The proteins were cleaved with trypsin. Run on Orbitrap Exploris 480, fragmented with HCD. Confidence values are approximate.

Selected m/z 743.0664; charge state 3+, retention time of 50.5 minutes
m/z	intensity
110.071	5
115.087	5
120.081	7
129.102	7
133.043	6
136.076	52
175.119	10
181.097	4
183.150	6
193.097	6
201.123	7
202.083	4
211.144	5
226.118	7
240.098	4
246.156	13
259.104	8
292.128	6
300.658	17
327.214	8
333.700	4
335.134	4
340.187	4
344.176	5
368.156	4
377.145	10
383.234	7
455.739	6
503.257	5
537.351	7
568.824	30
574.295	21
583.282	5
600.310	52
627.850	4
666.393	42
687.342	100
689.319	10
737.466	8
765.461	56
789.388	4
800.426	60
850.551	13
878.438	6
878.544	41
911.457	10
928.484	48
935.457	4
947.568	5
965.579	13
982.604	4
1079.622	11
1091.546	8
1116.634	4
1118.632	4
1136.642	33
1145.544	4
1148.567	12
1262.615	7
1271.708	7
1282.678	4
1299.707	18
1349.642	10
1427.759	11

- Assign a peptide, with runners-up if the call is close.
  RGLPLEVISNGYQISPQEAR, firm

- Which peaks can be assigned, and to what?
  {"136.076": "imm Y", "175.119": "y1", "183.150": "LP-CO internal", "201.123": "IS internal", "202.083": "SN internal", "211.144": "LP internal", "226.118": "PQ internal", "246.156": "y2", "259.104": "SNG internal", "292.128": "YQ internal", "300.658": "y5++", "327.214": "b3", "333.700": "b6++", "335.134": "NGY internal", "340.187": "PLE internal", "344.176": "y6++", "383.234": "b7++", "455.739": "y8-H2O++", "503.257": "y4", "537.351": "b5", "568.824": "b11++", "583.282": "y5-NH3", "600.310": "y5", "666.393": "b6", "687.342": "y6", "737.466": "a7", "765.461": "b7", "800.426": "y7", "850.551": "a8", "878.544": "b8", "911.457": "y8-NH3", "928.484": "y8", "947.568": "b9-H2O", "965.579": "b9", "1079.622": "b10", "1091.546": "y9", "1118.632": "b11-H2O", "1136.642": "b11", "1148.567": "y10", "1262.615": "y11", "1271.708": "a12", "1282.678": "b12-NH3", "1299.707": "b12", "1349.642": "y12", "1427.759": "b13"}

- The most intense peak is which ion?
  The signal at m/z 687.342 is annotated y6: the last 6 residues (SPQEAR), charge 1+.